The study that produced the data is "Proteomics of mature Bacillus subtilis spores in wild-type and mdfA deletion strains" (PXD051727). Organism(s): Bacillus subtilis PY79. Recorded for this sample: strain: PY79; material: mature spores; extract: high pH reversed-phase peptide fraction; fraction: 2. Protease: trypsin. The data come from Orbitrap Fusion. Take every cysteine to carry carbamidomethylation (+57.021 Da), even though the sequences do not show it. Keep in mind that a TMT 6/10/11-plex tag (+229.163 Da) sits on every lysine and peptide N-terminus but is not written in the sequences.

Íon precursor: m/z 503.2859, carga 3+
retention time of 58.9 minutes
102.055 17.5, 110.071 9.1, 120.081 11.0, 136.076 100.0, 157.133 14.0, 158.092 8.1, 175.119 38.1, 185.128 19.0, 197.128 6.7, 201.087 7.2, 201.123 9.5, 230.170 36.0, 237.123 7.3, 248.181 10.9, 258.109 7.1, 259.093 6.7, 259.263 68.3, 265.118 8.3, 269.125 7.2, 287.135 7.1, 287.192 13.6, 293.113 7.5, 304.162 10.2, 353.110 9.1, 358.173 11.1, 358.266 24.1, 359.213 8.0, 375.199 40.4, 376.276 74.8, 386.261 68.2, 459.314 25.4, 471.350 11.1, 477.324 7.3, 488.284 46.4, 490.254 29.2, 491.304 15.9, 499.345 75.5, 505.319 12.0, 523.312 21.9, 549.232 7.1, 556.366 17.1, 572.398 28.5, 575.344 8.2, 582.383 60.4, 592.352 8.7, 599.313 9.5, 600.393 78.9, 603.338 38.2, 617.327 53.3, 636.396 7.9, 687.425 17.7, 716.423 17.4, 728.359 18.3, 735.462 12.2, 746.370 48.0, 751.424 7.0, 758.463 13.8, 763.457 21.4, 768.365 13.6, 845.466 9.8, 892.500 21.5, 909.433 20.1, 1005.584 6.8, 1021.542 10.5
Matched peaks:
  376.276 y1
  603.338 b3
  230.170 tag ion
  490.254 b2
  358.266 y1-H2O
  102.055 imm. E
  716.423 b4
  491.304 y2
  845.466 b5
  592.352 y3
  575.344 a3
  359.213 b1
Hits:
#1 EMILEATDK, 90%
PTMs: only the fixed ones; Calculated mass: 1506.8369 Da; Mass error: -0.7 ppm; Intensity explained: 20%; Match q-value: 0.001; Protein's organism: Bacillus subtilis; Observed mass: 1506.836 Da; Residues whose order the peaks leave open: none